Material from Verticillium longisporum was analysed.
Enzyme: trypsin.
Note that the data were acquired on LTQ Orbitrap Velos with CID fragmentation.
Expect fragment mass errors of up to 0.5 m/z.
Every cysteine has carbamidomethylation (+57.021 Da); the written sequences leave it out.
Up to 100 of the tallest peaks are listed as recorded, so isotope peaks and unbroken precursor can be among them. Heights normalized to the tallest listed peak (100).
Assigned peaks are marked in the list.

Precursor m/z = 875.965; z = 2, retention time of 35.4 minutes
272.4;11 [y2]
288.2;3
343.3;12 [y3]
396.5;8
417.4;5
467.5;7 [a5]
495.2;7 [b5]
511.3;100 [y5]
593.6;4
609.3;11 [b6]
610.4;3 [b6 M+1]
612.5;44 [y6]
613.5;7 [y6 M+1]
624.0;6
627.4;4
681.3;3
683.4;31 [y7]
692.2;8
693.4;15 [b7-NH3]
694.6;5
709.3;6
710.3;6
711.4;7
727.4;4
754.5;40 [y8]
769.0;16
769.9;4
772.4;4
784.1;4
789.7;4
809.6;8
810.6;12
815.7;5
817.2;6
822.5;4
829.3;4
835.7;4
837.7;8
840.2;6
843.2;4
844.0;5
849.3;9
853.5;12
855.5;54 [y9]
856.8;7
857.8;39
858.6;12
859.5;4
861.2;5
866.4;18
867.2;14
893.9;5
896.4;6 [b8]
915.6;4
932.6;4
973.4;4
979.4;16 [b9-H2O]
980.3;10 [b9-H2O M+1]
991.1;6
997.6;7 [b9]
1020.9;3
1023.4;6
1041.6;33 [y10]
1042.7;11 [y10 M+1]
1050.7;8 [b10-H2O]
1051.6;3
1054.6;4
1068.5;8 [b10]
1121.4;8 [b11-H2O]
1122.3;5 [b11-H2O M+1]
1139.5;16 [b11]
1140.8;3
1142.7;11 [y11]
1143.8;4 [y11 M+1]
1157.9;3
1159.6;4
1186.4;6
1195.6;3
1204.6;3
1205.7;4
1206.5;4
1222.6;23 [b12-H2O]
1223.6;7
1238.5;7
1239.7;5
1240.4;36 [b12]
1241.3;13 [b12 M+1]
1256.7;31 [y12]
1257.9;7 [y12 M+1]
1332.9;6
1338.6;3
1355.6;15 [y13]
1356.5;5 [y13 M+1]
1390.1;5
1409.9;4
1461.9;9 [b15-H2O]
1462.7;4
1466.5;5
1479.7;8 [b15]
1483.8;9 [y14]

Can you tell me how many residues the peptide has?
The peptide has 17 residues.

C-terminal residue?
Arginine, written R.

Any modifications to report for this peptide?
No, nothing to report.

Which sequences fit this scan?
1. PAVQVNTWTAATPAAPR - almost certain, 99%

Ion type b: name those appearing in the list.
b5, b6, b8, b9, b10, b11, b12 and b15.

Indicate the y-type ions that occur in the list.
y2, y3, y5, y6, y7, y8, y9, y10, y11, y12, y13 and y14.